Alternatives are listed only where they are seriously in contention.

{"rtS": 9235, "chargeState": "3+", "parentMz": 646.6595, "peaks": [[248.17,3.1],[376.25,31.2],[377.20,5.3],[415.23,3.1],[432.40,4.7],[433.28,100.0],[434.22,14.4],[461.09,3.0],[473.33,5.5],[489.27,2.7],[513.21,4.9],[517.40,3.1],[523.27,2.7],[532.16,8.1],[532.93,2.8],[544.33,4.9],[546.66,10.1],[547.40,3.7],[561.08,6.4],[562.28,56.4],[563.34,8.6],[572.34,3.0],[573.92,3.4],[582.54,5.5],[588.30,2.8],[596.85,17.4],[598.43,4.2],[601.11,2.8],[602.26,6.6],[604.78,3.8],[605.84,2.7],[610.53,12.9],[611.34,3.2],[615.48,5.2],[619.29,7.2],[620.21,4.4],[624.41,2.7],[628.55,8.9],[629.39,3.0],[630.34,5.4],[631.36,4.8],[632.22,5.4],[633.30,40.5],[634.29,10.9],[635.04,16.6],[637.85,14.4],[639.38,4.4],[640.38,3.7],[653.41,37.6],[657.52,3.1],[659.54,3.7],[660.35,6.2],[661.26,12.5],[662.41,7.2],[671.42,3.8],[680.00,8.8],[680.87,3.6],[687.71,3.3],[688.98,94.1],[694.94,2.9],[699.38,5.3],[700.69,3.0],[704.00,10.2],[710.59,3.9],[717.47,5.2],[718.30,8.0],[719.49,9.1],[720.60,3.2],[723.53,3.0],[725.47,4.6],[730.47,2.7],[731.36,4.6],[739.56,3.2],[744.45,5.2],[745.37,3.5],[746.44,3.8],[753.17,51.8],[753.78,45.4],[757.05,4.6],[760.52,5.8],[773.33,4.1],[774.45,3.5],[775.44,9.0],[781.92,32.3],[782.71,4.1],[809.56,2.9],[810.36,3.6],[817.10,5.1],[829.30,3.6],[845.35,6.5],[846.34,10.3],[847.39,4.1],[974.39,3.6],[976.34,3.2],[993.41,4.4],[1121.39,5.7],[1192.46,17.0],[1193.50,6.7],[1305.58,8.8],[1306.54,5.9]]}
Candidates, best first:
* SSDEIENAFQALAEGK(+229.16) [confident]
PTMs: a TMT 6/10/11-plex tag on K16; Molecular formula: C80[13C]4H133N20[15N]O31; Monoisotopic mass: 1936.9581 Da; Precursor mass error: -0.7 ppm; Share of listed intensity explained: 64%; Backbone bonds with an ion: 12 of 15; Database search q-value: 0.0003; Source protein: Spectrin alpha chain, erythrocytic 1 (SPTA1, P02549); Protein positions: 2353-2368; Organism: Homo sapiens; Order not shown by the fragments: S1-E4
Identified fragments: 376.25: y1 | 433.28: y2 | 562.28: y3 | 633.30: y4 | 746.44: y5 | 546.66: y8^2+ | 639.38: y10^2+ | 704.00: y11^2+ | 760.52: y12^2+ | 532.16: b5 | 661.26: b6 | 775.44: b7 | 846.34: b8 | 993.41: b9 | 1121.39: b10 | 1192.46: b11 | 596.85: b11^2+ | 1305.58: b12 | 653.41: b12^2+ | 688.98: b13^2+ | 753.17: b14^2+ | 781.92: b15^2+ | 544.33: y3-H2O | 680.00: b13-H2O^2+ | 377.20: y1 M+1 | 434.22: y2 M+1 | 563.34: y3 M+1 | 634.29: y4 M+1 | 847.39: b8 M+1 | 1193.50: b11 M+1 | 1306.54: b12 M+1

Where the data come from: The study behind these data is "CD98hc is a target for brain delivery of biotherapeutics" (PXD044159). The sample was obtained from Homo sapiens. Enzymatic digestion was performed using trypsin. Acquisition details: instrument Orbitrap Fusion, fragmentation CID. The fragment scans are low resolution (about ±0.5 m/z).